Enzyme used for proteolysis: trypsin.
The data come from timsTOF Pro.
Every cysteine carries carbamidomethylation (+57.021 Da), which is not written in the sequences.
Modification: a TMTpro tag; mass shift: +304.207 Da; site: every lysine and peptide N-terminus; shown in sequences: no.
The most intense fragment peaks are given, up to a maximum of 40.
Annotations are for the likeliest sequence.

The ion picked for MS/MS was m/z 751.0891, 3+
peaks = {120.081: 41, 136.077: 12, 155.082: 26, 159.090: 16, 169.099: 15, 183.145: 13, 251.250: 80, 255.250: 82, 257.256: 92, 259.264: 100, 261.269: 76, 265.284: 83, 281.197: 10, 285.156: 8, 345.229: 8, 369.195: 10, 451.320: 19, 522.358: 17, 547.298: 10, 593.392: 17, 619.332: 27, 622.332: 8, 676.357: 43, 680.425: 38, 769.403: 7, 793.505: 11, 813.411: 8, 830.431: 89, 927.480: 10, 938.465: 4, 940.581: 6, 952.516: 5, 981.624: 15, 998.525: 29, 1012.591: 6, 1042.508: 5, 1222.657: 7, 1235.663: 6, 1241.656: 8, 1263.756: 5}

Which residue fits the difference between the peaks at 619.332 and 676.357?
For a gap of 57.025, the match is glycine (G), with residue mass 57.021.

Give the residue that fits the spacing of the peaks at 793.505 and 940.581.
The gap comes to 147.076. The residue that fits is phenylalanine (F), residue mass 147.068.

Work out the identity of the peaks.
{"451.320": "y1+ +K", "522.358": "y2+ +A", "593.392": "y3+ +A", "680.425": "y4+ +S", "793.505": "y5+ +I", "940.581": "y6+ +F", "619.332": "b3+ +DAQ", "676.357": "b4+ +G", "830.431": "b6+ +PG", "927.480": "b7+ +P", "998.525": "b8+ +A", "813.411": "b6-NH3+", "1222.657": "b10-H2O+", "120.081": "imm(F)"}

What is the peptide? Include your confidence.
DAQGPGPALEAFISAAK (99%)

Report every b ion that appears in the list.
b3, b4, b6, b7 and b8.

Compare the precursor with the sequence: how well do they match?
m/z (calc) = 751.0908; error = -2.2 ppm.

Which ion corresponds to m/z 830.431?
m/z 830.431 is labelled b6+, which refers to the first 6 residues (DAQGPG), charge 1+.